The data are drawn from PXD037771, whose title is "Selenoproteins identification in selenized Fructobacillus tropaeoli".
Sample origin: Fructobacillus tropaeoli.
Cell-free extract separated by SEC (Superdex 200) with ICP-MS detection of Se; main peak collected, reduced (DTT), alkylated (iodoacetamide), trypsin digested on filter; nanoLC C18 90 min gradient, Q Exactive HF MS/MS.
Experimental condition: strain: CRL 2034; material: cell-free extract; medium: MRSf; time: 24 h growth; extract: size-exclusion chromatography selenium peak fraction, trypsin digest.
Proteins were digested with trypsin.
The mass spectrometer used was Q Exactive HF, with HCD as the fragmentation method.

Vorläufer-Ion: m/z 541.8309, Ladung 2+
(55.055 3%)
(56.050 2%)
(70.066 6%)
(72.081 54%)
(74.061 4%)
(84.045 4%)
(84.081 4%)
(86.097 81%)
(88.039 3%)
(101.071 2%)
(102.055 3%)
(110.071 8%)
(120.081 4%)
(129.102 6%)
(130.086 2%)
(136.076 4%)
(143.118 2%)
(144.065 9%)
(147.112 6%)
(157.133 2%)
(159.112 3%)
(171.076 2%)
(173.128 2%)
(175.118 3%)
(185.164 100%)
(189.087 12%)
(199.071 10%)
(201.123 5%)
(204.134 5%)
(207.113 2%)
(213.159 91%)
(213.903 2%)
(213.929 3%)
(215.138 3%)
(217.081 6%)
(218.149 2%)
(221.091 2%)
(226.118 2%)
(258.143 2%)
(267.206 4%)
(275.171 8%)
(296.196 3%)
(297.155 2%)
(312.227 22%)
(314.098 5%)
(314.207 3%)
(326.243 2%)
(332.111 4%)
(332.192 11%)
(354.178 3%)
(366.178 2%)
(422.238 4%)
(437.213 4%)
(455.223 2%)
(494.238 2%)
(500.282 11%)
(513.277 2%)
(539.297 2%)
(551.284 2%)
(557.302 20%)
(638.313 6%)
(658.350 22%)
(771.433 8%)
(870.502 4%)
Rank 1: VIVLTGPAGAGK
Est. probability: 99%
Elemental formula: C49H87N13O14; Monoisotopic mass: 1081.6495 Da; Share of listed intensity explained: 78%; Cleavages seen: 9 of 11; Precursor neutral mass: 1081.647 Da; Stretches of unproven order: V1-I2, P7-A8
Assigned peaks:
(55.055 3%) none
(56.050 2%) none
(70.066 6%) imm P
(72.081 54%) imm V
(74.061 4%) imm T
(84.045 4%) none
(84.081 4%) imm K-NH3
(86.097 81%) imm L/I
(88.039 3%) none
(101.071 2%) none
(102.055 3%) none
(110.071 8%) none
(120.081 4%) none
(129.102 6%) y1-H2O
(130.086 2%) y1-NH3
(136.076 4%) none
(143.118 2%) none
(144.065 9%) none
(147.112 6%) y1
(157.133 2%) none
(159.112 3%) none
(171.076 2%) none
(173.128 2%) none
(175.118 3%) none
(185.164 100%) a2
(189.087 12%) none
(199.071 10%) none
(201.123 5%) none
(204.134 5%) y2
(207.113 2%) none
(213.159 91%) b2
(213.903 2%) none
(213.929 3%) none
(215.138 3%) int LT
(217.081 6%) none
(218.149 2%) none
(221.091 2%) none
(226.118 2%) int GPA
(258.143 2%) y3-NH3
(267.206 4%) none
(275.171 8%) y3
(296.196 3%) int VLT-H2O
(297.155 2%) int PAGA
(312.227 22%) b3
(314.098 5%) none
(314.207 3%) int VLT
(326.243 2%) int IVL
(332.111 4%) none
(332.192 11%) y4
(354.178 3%) int PAGAG
(366.178 2%) none
(422.238 4%) none
(437.213 4%) none
(455.223 2%) none
(494.238 2%) none
(500.282 11%) y6
(513.277 2%) none
(539.297 2%) none
(551.284 2%) none
(557.302 20%) y7
(638.313 6%) none
(658.350 22%) y8
(771.433 8%) y9
(870.502 4%) y10
Likely interfering peptide: DTDLSEFGAK, 2+, precursor 541.75. Ions: b2 217.081, y2 218.149, b3 332.111, y4 422.238, y5 551.284, y6 638.313